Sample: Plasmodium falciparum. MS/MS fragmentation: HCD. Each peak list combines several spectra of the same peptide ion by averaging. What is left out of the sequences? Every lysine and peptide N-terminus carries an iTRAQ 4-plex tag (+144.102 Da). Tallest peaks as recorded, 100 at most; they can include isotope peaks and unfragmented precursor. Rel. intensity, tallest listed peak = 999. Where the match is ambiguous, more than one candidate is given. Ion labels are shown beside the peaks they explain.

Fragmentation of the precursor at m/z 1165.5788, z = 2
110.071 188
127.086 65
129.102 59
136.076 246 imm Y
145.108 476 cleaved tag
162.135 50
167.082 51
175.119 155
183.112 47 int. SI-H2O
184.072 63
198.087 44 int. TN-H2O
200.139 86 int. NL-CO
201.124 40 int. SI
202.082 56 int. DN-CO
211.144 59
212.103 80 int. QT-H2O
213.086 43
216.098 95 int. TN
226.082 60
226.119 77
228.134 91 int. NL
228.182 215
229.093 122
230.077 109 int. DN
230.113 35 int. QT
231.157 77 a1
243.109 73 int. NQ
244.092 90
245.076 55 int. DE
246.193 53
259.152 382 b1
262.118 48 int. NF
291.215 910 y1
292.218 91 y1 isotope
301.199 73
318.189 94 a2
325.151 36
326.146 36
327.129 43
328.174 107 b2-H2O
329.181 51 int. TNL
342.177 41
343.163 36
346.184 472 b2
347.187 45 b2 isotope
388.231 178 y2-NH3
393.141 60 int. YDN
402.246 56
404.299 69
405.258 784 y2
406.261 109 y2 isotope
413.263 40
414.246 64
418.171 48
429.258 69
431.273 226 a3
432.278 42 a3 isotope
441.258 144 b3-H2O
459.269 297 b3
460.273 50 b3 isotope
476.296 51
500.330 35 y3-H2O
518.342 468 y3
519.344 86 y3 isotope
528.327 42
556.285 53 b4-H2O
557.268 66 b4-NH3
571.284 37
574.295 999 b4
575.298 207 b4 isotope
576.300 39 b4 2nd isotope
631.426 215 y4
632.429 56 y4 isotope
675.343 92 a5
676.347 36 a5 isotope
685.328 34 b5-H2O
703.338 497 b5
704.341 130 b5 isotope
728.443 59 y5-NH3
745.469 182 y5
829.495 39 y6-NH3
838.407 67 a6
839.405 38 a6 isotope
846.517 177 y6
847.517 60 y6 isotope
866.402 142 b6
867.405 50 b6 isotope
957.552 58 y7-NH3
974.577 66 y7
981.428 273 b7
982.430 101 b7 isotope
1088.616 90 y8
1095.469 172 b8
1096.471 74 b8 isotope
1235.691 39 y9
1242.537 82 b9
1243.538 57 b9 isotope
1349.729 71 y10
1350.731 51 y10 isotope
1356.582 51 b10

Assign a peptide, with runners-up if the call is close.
{"NSIDEYDNFNQTNLLNK": 0.99}

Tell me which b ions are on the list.
b1, b2, b3, b4, b5, b6, b7, b8, b9 and b10.

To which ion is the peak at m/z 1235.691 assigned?
m/z 1235.691: y9, the last 9 residues (FNQTNLLNK), charge 1+.

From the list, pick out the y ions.
y1, y2, y3, y4, y5, y6, y7, y8, y9 and y10.